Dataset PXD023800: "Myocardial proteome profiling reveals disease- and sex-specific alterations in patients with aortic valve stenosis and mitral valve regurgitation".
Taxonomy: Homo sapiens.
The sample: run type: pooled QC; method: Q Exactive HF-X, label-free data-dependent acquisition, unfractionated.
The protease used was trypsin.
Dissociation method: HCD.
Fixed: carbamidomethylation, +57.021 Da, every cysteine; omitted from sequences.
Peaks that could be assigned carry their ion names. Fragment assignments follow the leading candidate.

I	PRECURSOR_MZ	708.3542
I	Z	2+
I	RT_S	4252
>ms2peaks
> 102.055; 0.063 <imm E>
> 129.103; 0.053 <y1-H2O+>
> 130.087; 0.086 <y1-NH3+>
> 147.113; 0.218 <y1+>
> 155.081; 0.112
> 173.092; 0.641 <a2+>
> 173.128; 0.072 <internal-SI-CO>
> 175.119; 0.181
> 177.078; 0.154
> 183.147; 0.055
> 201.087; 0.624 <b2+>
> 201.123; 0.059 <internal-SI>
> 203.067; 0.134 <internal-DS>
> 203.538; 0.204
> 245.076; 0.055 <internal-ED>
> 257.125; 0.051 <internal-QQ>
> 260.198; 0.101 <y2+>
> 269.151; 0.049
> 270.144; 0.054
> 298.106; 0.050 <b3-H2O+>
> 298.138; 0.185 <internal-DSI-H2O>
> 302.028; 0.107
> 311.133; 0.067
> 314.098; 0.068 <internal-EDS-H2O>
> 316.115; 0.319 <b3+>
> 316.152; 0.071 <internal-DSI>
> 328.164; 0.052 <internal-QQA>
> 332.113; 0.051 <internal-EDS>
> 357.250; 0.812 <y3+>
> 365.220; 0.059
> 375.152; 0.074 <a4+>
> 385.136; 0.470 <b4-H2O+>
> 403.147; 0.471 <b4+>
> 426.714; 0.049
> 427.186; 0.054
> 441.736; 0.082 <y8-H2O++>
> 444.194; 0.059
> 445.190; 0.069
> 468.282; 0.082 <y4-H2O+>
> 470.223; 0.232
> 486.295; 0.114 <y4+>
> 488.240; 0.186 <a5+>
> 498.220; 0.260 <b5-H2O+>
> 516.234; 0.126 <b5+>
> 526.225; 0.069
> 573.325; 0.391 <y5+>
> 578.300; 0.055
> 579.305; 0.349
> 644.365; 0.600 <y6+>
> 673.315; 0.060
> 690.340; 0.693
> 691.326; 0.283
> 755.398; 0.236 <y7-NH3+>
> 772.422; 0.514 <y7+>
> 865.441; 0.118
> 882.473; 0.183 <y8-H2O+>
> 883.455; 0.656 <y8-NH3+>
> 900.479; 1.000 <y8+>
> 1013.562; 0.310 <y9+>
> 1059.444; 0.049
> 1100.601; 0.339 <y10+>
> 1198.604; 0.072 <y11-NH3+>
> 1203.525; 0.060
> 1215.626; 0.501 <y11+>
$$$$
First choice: AEDSIQQASEPLK
Estimated probability: 99%
Alternative assignments: none
Chemical formula: C59H98N16O24 | Calculated mass: 1414.6940 Da | Precursor mass error: -0.1 ppm | Explained intensity: 76% | Bonds covered: 11 of 12 | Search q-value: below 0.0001 | Protein's organism: Homo sapiens | Precursor neutral mass: 1414.694 Da | Order not fixed by the main ion series: A1-E2